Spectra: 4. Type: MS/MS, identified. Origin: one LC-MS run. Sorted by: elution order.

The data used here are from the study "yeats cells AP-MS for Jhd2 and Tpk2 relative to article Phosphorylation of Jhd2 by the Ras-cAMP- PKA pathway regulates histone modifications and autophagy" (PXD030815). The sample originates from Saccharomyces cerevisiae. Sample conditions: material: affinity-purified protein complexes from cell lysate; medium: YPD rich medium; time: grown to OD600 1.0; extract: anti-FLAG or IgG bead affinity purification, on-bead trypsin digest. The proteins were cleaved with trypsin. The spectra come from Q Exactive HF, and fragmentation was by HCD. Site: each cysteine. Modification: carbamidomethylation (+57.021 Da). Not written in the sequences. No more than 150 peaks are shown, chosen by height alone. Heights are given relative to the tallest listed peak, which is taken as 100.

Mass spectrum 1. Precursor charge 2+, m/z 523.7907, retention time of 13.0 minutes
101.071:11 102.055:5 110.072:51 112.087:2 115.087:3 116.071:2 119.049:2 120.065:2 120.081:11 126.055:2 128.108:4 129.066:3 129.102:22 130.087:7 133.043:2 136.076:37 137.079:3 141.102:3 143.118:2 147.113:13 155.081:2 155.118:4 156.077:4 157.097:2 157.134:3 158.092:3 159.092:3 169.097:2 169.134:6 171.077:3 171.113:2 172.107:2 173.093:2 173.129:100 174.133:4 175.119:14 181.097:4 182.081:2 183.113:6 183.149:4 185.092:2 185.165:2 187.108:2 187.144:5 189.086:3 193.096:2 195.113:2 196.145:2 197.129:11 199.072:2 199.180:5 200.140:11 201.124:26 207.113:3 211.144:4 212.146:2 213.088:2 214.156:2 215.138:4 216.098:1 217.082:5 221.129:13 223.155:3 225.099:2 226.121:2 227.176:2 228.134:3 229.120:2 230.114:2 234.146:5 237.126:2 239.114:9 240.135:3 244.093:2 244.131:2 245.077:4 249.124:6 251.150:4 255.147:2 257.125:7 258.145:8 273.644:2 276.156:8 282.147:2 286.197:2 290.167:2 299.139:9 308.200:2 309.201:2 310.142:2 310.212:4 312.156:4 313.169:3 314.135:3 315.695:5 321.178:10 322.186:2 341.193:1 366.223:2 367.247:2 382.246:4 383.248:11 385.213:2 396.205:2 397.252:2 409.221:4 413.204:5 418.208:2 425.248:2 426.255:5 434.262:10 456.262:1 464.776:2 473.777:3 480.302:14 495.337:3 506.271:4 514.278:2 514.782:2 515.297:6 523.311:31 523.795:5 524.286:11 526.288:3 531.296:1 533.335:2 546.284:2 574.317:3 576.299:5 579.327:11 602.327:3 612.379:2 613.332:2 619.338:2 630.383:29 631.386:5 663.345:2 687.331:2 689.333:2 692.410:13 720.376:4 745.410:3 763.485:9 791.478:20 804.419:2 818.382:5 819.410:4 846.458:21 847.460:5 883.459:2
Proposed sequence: TVTDPVLSSK
Confidence in the match: 99%
Not ruled out: nothing close
Explained peaks: 173.129 a2, 630.383 y6, 201.124 b2, 129.102 y1-H2O, 846.458 y8, 147.113 y1, 321.178 y3, 434.262 y4, 130.087 y1-NH3, 183.113 b2-H2O, 413.204 internal VTDP, 631.386 y6 isotope, 847.460 y8 isotope, 315.695 y6 2+, 234.146 y2, 310.212 internal PVL, 174.133 a2 isotope, 312.156 internal DPV, 745.410 y7, 314.135 internal TDP, 514.782 p-H2O 2+, 533.335 y5

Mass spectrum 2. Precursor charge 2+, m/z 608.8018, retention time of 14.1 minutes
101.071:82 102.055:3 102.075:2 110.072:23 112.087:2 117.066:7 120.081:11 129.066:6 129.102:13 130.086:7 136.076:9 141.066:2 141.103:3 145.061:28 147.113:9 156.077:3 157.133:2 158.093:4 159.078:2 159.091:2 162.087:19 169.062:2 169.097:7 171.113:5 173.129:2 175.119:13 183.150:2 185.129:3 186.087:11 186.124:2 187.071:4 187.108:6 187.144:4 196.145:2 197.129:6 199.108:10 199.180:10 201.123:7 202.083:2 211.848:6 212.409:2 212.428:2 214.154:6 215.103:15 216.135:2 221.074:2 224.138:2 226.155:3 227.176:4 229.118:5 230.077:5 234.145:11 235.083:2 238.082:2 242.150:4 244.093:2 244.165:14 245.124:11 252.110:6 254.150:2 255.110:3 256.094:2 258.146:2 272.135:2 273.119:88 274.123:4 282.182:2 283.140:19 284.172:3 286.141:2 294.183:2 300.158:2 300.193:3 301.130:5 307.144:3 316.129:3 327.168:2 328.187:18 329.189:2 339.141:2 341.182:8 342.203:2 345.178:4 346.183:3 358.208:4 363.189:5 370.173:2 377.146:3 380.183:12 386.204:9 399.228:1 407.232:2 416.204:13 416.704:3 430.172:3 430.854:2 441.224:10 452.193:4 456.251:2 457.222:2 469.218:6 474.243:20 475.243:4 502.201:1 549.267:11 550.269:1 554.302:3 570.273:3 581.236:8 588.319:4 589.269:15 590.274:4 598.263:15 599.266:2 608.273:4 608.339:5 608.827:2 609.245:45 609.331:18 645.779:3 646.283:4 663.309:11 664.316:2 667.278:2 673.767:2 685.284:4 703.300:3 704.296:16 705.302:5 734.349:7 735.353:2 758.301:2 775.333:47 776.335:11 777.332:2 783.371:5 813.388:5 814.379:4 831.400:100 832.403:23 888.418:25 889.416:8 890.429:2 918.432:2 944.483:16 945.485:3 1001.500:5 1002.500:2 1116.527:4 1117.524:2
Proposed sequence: SGQLPANWESK
Confidence in the match: 99%
Not ruled out: nothing close
Explained peaks: 831.400 y7, 273.119 b3, 101.071 imm Q, 145.061 b2, 832.403 y7 isotope, 283.140 internal PAN, 944.483 y8, 598.263 internal PANWE, 416.204 y7 2+, 129.102 y1-H2O, 245.124 a3, 663.309 y5, 234.145 y2, 549.267 y4, 386.204 b4, 147.113 y1, 117.066 a2, 130.086 y1-NH3, 734.349 y6, 469.218 internal PANW, 813.388 y7-H2O, 363.189 y3, 345.178 y3-H2O, 646.283 y5-NH3, 814.379 y7-NH3, 358.208 a4, 274.123 b3 isotope, 102.055 imm E, 430.172 internal NWE, 945.485 y8 isotope, 255.110 b3-H2O, 416.704 y7 2+ isotope, 599.266 internal PANWE isotope, 282.182 internal LPA, 664.316 y5 isotope, 102.075 imm Q isotope, 159.091 imm W, 735.353 y6 isotope, 256.094 b3-NH3, 216.135 y2-H2O, 550.269 y4 isotope

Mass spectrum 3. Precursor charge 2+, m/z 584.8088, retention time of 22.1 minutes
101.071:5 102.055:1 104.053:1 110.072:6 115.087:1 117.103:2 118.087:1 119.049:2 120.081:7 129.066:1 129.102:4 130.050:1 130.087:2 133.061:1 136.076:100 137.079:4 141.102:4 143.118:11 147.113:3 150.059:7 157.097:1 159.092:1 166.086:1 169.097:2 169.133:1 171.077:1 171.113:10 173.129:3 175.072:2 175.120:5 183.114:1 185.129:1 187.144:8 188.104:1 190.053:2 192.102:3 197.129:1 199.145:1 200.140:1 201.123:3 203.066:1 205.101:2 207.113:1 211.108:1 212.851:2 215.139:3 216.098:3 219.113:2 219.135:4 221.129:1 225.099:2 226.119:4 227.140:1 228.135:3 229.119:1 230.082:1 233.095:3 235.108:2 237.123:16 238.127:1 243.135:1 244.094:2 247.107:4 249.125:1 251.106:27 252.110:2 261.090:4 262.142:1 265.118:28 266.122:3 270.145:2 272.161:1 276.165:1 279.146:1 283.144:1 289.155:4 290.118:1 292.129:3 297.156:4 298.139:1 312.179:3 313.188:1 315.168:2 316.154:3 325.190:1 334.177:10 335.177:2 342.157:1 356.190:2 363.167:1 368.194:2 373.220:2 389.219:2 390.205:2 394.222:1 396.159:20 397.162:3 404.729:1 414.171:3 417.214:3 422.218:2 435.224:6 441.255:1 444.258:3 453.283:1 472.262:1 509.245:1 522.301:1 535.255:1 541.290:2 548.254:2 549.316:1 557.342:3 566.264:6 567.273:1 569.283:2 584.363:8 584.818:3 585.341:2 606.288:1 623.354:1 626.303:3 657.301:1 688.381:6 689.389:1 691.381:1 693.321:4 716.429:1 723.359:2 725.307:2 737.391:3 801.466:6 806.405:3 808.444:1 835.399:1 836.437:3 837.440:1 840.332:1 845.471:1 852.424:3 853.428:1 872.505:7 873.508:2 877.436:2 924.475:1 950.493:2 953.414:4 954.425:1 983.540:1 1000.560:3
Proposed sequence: VQGHFGPLNTV
Confidence in the match: 85%
Not ruled out: another sequence or form (confidence 15%)
Explained peaks: 120.081 imm F, 110.072 imm H, 101.071 imm Q, 219.135 y2, 201.123 y2-H2O, 626.303 b6, 836.437 b8, 228.135 b2, 316.154 y3-NH3, 569.283 b5, 950.493 b9, 315.168 y3-H2O, 723.359 b7, 422.218 b4, 541.290 a5, 394.222 a4, 211.108 b2-NH3, 808.444 a8, 924.475 y9-NH3, 837.440 b8 isotope, 118.087 y1, 200.140 a2

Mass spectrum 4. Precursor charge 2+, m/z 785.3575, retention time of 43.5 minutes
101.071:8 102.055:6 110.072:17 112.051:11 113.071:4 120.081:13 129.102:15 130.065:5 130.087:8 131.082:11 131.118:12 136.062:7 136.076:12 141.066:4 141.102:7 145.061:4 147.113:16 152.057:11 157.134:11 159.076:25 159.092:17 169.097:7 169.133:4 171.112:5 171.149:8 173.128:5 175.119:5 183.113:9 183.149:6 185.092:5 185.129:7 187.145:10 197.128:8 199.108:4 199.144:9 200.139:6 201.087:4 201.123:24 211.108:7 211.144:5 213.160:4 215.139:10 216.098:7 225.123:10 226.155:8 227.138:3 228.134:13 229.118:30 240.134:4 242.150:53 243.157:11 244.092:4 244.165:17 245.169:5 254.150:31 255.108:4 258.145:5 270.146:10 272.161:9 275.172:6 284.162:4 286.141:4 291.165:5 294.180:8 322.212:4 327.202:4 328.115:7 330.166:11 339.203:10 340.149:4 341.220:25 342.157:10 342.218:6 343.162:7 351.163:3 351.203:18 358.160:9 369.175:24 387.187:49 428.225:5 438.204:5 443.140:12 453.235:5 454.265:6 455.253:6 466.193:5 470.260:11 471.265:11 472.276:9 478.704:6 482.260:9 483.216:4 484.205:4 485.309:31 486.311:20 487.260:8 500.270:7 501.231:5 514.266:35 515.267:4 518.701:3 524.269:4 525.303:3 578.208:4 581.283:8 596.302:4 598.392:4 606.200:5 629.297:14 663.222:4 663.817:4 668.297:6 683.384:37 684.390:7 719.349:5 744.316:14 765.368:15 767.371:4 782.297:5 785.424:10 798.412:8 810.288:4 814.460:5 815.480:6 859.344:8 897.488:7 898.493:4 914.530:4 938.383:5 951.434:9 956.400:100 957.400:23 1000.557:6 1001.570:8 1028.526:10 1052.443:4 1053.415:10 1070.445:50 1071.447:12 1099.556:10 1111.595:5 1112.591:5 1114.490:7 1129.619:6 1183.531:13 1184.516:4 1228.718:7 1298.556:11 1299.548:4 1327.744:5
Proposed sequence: GTLDINPDDDYGFK
Confidence in the match: 99%
Not ruled out: nothing close
Explained peaks: 956.400 y8, 1070.445 y9, 387.187 b4, 514.266 y4, 254.150 b3-H2O, 229.118 internal LD, 159.076 b2, 201.123 internal LD-CO, 369.175 b4-H2O, 957.400 y8 isotope, 351.203 y3, 244.165 a3, 147.113 y1, 129.102 y1-H2O, 629.297 y5, 744.316 y6, 1183.531 y10, 228.134 internal IN, 120.081 imm F, 443.140 internal PDDD, 136.076 imm Y, 1071.447 y9 isotope, 1298.556 y11, 131.082 a2, 330.166 internal TLD, 1053.415 y9-NH3, 215.139 internal TL, 187.145 internal TL-CO, 472.276 a5, 482.260 b5-H2O, 272.161 b3, 197.128 internal TL-H2O, 130.087 y1-NH3, 859.344 y7, 294.180 y2, 500.270 b5, 328.115 internal PDD, 343.162 internal DIN, 478.704 y8 2+, 200.139 internal IN-CO, 245.169 a3 isotope, 606.200 internal PDDDY, 938.383 y8-H2O, 141.066 b2-H2O, 663.222 internal PDDDYG, 596.302 b6-H2O, 1052.443 y9-H2O, 515.267 y4 isotope